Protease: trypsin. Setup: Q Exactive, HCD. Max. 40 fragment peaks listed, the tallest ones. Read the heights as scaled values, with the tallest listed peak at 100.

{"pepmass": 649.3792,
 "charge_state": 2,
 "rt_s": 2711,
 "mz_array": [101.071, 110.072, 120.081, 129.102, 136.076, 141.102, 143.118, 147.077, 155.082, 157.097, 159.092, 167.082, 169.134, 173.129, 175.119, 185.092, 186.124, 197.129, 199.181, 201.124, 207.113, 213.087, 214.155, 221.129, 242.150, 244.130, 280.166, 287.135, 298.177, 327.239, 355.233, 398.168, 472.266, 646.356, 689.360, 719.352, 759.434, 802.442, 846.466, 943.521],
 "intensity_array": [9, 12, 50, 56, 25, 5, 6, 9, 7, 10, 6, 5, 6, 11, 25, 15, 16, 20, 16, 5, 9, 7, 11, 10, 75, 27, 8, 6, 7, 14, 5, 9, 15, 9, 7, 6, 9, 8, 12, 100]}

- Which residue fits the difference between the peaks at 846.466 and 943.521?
  A residue mass of 97.053, that of proline (P), matches the observed gap of 97.055.

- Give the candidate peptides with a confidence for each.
  * AGLIPSLTLQER (confident, 99%)

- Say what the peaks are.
  101.071 [a2], 157.097 [internal PS-CO], 167.082 [internal PS-H2O], 173.129 [internal SL-CO], 175.119 [y1], 185.092 [internal PS], 201.124 [internal SL], 214.155 [a3], 242.150 [b3], 280.166 [internal IPS-H2O], 287.135 [y2-NH3], 298.177 [internal IPS], 327.239 [a4], 355.233 [b4], 472.266 [y8²⁺], 646.356 [y5], 759.434 [y6], 846.466 [y7], 943.521 [y8]

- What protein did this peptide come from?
  SH3 domain-containing protein (A0A1I8ICP9), residues 905 to 916; number of other genes with the same peptide: 9.

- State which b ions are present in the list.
  b3 and b4.